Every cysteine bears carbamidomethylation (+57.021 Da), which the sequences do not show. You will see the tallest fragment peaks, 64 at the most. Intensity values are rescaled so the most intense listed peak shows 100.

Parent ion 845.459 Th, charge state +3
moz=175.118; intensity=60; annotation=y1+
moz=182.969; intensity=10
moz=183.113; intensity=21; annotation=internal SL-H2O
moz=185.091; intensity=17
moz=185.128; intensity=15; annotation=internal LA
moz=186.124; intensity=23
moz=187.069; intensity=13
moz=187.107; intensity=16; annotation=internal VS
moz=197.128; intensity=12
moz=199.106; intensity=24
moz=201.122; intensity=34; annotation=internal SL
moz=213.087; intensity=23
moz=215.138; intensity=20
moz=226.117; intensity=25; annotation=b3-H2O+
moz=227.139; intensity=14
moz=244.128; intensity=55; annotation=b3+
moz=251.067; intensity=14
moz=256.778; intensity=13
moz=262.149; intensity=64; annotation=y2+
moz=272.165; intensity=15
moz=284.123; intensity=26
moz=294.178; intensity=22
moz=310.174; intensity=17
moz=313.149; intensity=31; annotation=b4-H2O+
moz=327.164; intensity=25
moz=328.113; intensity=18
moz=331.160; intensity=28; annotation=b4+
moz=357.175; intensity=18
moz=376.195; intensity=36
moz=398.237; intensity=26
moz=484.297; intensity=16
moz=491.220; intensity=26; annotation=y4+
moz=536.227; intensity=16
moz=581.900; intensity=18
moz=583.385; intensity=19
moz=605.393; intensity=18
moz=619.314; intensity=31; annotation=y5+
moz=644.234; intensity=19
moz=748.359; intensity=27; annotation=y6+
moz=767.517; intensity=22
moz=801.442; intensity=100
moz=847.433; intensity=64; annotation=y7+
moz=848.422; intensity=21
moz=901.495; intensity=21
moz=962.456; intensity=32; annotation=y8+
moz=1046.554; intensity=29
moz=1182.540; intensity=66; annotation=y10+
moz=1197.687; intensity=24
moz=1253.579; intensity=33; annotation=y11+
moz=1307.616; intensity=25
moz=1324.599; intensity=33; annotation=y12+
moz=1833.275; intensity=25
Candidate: SGVSLAALKKALAAAGYDVEKNN(deam)SR
Conf.: medium, 70%
Other candidates: SGVSLAALKKALAAAGYDVEKN(deam)NSR (very low, 30%)
Localization is not certain.

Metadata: Taxon: Homo sapiens. Proteolysis: trypsin. Precursors were fragmented using HCD.